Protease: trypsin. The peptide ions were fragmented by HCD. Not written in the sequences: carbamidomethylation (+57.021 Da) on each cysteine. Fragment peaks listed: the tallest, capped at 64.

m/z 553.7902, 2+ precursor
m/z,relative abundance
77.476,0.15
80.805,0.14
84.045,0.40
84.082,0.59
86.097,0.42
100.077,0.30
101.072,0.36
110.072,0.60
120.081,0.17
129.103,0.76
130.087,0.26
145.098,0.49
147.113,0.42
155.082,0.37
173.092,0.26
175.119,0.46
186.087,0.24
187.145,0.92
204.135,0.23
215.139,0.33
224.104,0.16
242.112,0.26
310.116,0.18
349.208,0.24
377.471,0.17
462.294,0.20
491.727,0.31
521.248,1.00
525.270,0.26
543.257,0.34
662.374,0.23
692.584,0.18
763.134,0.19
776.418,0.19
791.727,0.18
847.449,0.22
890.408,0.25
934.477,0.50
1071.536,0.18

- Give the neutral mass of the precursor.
  Multiplying (m/z − 1.00728) by 2 gives a neutral mass of 1105.566 Da.

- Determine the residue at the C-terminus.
  Lysine, written K.

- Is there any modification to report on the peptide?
  Negative.

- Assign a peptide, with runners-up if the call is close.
  1. ATSANAELTTK [99%]

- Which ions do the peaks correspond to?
  84.05 [Imm-E-H2O]; 84.08 [Imm-K-NH3]; 86.10 [Imm-L/I]; 129.10 [y1-H2O]; 130.09 [y1-NH3]; 145.10 [a2]; 147.11 [y1]; 155.08 [b2-H2O]; 173.09 [b2]; 242.11 [b3-H2O]; 349.21 [y3]; 462.29 [y4]; 662.37 [y6]; 776.42 [y7]; 847.45 [y8]; 934.48 [y9]